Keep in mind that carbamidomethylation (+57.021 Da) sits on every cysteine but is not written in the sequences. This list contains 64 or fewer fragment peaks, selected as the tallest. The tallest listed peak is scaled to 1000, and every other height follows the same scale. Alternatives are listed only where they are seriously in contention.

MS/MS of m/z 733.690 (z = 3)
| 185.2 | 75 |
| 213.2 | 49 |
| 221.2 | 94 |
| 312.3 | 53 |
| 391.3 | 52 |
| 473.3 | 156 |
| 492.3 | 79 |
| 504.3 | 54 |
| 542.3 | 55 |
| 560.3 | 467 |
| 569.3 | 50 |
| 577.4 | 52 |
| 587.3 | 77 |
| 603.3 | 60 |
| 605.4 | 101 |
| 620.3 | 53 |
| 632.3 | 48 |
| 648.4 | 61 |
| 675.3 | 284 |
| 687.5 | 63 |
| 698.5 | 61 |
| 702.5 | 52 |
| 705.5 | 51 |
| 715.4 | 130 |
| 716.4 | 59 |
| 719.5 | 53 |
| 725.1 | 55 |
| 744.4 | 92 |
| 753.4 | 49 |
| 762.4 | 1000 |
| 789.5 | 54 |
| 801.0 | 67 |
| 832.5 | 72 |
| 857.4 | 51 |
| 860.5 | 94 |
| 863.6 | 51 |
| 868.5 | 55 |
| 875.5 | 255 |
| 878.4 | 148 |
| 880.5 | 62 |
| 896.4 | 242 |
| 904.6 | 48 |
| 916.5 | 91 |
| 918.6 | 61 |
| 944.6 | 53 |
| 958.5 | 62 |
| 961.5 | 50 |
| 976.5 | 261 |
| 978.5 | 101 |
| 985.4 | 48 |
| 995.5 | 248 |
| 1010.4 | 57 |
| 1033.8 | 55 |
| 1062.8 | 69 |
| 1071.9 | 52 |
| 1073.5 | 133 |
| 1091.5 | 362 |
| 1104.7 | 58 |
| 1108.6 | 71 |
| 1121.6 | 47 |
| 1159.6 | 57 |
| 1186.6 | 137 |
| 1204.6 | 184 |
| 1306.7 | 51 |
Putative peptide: TFDQLQYVIDTLSDSPNSR (confidence 99%)
Modified residues: none; Backbone bonds with an ion: 12 of 18; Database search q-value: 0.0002; Precursor neutral mass: 2198.048 Da
Peak annotations:
| m/z | ion |
|---|---|
| 221.2 | a2 |
| 473.3 | y4 |
| 492.3 | b4 |
| 542.3 | y5-18 |
| 560.3 | y5 |
| 577.4 | a5 |
| 587.3 | b5-18 |
| 605.4 | b5 |
| 675.3 | y6 |
| 715.4 | b6-18 |
| 719.5 | b12^2 |
| 744.4 | y7-18 |
| 762.4 | y7 |
| 857.4 | y8-18 |
| 868.5 | a7 |
| 875.5 | y8 |
| 878.4 | b7-18 |
| 896.4 | b7 |
| 918.6 | y16^2 |
| 958.5 | y9-18 |
| 976.5 | y9 |
| 978.5 | b8-17 |
| 995.5 | b8 |
| 1073.5 | y10-18 |
| 1091.5 | y10 |
| 1108.6 | b9 |
| 1186.6 | y11-18 |
| 1204.6 | y11 |
| 1306.7 | b11-18 |

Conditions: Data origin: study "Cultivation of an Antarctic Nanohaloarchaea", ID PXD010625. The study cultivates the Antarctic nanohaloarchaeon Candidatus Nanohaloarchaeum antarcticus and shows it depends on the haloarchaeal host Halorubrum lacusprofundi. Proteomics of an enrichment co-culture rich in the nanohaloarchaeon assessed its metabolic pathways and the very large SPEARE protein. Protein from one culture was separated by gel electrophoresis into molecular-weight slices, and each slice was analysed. The sample: run type: fraction series; organism: Candidatus Nanohaloarchaeum antarcticus with Halorubrum lacusprofundi (enrichment co-culture); material: cells (whole cell protein extract); extract: SDS-PAGE gel slice, in-gel trypsin digest; fraction: gel slice below 52 kDa. Proteolysis: trypsin. Instrument: Orbitrap Fusion Lumos. Fragment m/z values are accurate only to about 0.5.